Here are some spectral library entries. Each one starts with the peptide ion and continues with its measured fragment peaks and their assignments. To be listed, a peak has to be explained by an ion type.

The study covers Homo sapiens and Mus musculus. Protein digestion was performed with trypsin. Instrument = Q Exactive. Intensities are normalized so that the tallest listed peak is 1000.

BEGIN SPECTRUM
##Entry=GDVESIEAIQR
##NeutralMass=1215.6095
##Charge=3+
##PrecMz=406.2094
MZ | Int. | label
:-: | :-: | :-:
487.298 | 1000 | y4+
102.055 | 730 | E immonium
303.176 | 669 | y2+
175.119 | 666 | y1+
616.340 | 637 | y5+
416.259 | 447 | y3+
598.334 | 299 | y5-H2O+
286.150 | 239 | y2-NH3+
173.056 | 187 | b2+
816.450 | 165 | y7+
272.123 | 149 | b3+
145.061 | 91 | a2+
101.071 | 86 | Q immonium
158.092 | 80 | y1-NH3+
END SPECTRUM
Certainty: 99%